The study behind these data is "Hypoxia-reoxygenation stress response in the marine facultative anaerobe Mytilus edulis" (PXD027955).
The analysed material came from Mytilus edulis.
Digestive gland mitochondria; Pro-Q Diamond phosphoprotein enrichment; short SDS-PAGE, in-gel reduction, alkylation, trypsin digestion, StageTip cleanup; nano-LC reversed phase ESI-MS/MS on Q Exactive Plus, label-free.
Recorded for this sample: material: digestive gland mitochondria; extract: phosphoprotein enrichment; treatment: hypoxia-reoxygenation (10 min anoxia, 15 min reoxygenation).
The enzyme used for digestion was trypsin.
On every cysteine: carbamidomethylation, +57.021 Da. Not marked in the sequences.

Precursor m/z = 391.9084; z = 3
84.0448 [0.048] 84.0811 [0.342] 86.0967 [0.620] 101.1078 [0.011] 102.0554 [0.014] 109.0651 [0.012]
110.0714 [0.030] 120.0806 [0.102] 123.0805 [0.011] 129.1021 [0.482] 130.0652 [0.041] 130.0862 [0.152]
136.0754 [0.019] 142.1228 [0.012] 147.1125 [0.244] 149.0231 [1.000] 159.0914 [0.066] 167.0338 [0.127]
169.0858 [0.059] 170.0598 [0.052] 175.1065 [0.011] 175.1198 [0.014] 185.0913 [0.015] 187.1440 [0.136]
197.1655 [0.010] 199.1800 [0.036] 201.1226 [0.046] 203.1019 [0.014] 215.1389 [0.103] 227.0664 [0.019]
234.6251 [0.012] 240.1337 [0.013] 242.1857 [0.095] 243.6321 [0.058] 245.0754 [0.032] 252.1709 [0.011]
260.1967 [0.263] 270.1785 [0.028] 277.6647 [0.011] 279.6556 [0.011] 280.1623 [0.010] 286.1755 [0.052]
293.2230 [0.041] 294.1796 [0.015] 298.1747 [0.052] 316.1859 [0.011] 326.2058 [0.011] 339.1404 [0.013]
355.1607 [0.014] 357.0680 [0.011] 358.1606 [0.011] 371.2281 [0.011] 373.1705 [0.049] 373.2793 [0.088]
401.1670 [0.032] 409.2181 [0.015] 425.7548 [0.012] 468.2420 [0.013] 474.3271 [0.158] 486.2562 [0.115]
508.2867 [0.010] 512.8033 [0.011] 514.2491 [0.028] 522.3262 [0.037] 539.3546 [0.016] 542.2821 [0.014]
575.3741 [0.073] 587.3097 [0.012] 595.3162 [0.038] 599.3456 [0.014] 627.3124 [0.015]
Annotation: 86.0967 Imm-L/I; 129.1021 y1-18; 84.0811 Imm-K-17; 260.1967 y2; 147.1125 y1; 474.3271 y4; 130.0862 y1-17; 187.1440 y3(2+); 486.2562 b4; 242.1857 b2; 373.2793 y3; 575.3741 y5; 243.6321 b4(2+); 298.1747 int LTT-18; 373.1705 int KED; 84.0448 Imm-E-18; 102.0554 Imm-E; 355.1607 int KED-18; 468.2420 b4-18; 234.6251 b4-18(2+); 316.1859 int LTT; 371.2281 b3; 358.1606 int EDL; 101.1078 Imm-K
Peptide matches:
1) LKEDLTTILK (prob. 0.99)
Modified residues: none
Explained intensity: 57%
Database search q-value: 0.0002
Source protein: ELMOD (MEDL_60863, A0A8S3UUX6)
Taxon: Mytilus edulis
Observed mass: 1172.703 Da